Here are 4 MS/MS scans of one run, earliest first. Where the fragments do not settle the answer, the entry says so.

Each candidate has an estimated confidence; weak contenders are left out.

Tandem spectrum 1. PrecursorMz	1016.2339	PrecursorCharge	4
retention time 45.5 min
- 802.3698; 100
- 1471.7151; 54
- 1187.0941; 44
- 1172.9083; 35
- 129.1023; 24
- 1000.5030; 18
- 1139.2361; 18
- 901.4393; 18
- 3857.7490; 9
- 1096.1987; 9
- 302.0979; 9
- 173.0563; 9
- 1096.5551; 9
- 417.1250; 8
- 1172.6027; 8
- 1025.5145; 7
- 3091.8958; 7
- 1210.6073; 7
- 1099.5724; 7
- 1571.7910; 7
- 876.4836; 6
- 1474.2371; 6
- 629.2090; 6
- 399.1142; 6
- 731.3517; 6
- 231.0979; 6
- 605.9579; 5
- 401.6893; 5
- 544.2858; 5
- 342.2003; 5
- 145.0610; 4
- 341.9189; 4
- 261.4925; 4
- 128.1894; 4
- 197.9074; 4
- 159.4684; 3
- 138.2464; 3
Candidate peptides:
* DGEDQTQDTELVETRPAGDGTFQKWASVVVPSGQ[Deamidated]EQR - 0.30
* DGEDQTQDTELVETRPAGDGTFQKWASVVVPSGQEQ[Deamidated]R - 0.30
Annotation under the best match:
* 802.37 = y7
* 401.69 = y7(2+)
* 901.44 = y8
* 1000.50 = y9
* 1099.57 = y10
* 173.06 = b2
* 302.10 = b3
* 417.13 = b4
* 399.11 = b4-H2O
* 629.21 = b6-NH3
* 145.06 = a2
* 231.10 = int. TE
* 342.20 = int. ELV

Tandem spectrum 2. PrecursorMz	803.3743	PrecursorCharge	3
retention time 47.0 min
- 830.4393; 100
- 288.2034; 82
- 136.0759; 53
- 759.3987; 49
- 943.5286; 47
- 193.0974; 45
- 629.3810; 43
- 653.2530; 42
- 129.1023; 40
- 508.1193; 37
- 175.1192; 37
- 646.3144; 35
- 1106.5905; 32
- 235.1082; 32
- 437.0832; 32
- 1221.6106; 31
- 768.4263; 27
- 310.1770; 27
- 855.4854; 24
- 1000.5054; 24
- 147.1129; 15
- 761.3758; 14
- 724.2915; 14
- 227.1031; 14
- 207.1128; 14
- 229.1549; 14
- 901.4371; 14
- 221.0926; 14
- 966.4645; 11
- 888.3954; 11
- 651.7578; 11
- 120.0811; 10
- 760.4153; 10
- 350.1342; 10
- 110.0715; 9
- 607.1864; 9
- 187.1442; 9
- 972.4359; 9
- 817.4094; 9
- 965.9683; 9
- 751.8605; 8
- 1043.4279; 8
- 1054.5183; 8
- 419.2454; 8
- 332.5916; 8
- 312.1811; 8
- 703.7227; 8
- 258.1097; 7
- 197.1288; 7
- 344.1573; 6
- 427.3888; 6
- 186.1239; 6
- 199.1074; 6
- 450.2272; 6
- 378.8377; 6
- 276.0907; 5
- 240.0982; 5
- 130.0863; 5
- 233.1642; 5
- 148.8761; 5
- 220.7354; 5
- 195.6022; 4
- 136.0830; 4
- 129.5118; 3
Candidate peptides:
* [Carbamyl]-GYNQFAYDGKDYIALNEDLR - 0.99
Annotation:
* 175.12 = y1
* 288.20 = y2
* 646.31 = y5
* 759.40 = y6
* 830.44 = y7
* 943.53 = y8
* 1106.59 = y9
* 1221.61 = y10
* 761.38 = y13(2+)
* 186.12 = int. GK
* 207.11 = int. AY-CO
* 235.11 = int. AY
* 350.13 = int. AYD
* 120.08 = F immonium
* 136.08 = Y immonium

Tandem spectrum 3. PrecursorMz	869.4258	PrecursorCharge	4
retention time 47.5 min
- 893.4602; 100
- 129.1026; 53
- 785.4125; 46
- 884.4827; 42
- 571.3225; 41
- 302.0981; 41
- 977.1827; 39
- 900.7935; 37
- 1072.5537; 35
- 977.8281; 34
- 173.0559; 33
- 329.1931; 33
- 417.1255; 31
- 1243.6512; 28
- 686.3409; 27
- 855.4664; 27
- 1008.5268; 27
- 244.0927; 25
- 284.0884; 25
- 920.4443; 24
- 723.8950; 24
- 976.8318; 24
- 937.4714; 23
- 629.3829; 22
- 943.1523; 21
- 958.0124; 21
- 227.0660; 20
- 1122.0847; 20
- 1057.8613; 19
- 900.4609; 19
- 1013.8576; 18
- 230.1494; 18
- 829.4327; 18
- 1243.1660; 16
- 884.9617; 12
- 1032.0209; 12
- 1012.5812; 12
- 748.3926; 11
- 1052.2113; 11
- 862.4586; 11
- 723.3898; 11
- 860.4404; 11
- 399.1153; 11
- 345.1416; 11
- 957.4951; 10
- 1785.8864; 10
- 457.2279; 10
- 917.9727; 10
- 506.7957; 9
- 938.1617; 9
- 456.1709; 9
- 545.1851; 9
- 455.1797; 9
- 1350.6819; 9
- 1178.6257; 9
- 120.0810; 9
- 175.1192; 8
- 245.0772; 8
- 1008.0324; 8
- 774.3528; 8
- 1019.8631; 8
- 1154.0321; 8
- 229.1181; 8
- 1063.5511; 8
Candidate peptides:
* DGEDQTQDTELVETRPAGDGTFQKWVAVVVPS - 0.90
Annotation:
* 1008.03 = y19(2+)
* 1072.55 = y20(2+)
* 1122.08 = y21(2+)
* 748.39 = y21(3+)
* 1178.63 = y22(2+)
* 1243.17 = y23(2+)
* 173.06 = b2
* 302.10 = b3
* 417.13 = b4
* 545.19 = b5
* 1063.55 = y20-H2O(2+)
* 284.09 = b3-H2O
* 399.12 = b4-H2O
* 244.09 = int. AGD
* 345.14 = int. DQT
* 120.08 = F immonium

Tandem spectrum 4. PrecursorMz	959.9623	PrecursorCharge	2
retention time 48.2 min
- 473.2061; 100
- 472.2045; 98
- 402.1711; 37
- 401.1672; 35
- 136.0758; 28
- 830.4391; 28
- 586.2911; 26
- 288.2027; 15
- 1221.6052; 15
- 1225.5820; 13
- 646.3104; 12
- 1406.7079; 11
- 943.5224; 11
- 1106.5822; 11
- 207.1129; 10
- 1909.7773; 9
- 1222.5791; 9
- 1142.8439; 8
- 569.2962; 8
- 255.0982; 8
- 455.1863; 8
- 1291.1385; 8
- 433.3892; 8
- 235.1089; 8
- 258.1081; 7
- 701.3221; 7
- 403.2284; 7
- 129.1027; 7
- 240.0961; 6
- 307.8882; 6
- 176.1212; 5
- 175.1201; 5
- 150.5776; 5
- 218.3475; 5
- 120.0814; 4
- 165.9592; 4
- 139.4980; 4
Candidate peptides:
* YAYDGKDYIALNEDLR - 0.50
* YAYDGKDYLALNEDLR - 0.50
Annotation under the best match:
* 175.12 = y1
* 288.20 = y2
* 403.23 = y3
* 646.31 = y5
* 830.44 = y7
* 943.52 = y8
* 1106.58 = y9
* 1221.61 = y10
* 1406.71 = y12
* 235.11 = b2
* 207.11 = a2
* 472.20 = int. LNED
* 136.08 = Y immonium

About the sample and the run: Sample species: Homo sapiens. How were the ions fragmented? By HCD.